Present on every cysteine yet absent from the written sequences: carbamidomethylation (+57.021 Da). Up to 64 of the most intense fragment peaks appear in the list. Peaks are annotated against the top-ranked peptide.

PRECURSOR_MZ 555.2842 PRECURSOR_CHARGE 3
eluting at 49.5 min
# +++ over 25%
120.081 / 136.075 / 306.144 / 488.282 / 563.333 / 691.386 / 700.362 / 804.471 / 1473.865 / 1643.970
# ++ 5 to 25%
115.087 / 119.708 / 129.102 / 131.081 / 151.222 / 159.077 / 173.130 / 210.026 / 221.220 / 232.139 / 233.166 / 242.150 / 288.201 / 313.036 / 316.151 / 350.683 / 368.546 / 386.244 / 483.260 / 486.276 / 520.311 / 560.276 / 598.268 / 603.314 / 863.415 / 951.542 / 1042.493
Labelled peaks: 288.201 y2 | 488.282 y4 | 603.314 y5 | 700.362 y6 | 350.683 y6^2+ | 863.415 y7 | 316.151 b3 | 560.276 b5 | 486.276 int LMLQ | 136.075 Imm-Y
Match: DSLMLQLYPDAELR [secure]
Chemical formula: C73H118N18O24S
Mass error: +1.2 ppm
Bond coverage: 7 of 13
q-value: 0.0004

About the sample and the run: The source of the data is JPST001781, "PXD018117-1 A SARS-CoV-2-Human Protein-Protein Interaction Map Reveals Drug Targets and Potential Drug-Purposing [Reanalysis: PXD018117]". The protease here was trypsin. Tandem mass spectra were obtained on Q Exactive Plus.